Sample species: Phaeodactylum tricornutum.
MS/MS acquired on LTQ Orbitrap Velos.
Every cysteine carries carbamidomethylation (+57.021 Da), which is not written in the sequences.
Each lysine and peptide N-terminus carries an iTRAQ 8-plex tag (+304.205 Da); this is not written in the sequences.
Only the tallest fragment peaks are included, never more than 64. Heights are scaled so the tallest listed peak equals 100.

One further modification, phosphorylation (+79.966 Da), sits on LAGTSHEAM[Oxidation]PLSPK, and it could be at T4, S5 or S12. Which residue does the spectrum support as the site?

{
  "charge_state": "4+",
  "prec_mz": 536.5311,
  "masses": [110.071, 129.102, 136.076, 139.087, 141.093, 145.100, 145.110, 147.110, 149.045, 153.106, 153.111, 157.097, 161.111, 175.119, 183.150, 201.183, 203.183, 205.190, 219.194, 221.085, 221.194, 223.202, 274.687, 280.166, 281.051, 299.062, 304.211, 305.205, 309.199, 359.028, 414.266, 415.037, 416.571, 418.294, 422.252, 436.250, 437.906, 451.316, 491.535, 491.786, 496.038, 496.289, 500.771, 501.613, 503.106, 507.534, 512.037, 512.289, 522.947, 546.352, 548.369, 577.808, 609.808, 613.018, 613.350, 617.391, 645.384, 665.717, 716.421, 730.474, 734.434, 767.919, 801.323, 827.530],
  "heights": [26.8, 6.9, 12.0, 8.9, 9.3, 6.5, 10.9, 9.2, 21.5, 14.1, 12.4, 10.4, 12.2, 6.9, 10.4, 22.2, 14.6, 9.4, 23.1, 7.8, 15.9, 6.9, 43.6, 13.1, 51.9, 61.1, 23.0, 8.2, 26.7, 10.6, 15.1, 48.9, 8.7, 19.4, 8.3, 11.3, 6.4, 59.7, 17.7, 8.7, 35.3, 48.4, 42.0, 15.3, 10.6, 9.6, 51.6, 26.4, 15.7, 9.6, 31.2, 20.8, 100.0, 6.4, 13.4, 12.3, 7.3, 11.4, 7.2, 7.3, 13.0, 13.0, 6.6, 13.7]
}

Localization to S12 is in line with b(7)²⁺ at 500.771, b(9)²⁺ at 609.808 and b(5) at 734.434; localization to S5 is not. For b(7)²⁺ at 500.771, b(9)²⁺ at 609.808 and b(5) at 734.434, S12 gives a match and placement on T4 gives none. Site = S12; peptide = LAGTSHEAM[Oxidation]PLS[Phospho]PK.

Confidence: very high, 99%
Fragment assignments:
110.071  imm H
274.687  y(2)²⁺
309.199  y(3)-H3PO4²⁺
414.266  y(5)-H3PO4²⁺
418.294  b(1)
436.250  b(6)²⁺
451.316  y(1)
500.771  b(7)²⁺
512.037  precursor-H3PO4⁴⁺
512.289  precursor-H3PO4⁴⁺ iso1
546.352  b(3)
548.369  y(2)
609.808  b(9)²⁺
617.391  y(3)-H3PO4
716.421  b(5)-H2O
730.474  y(4)-H3PO4
734.434  b(5)
827.530  y(5)-H3PO4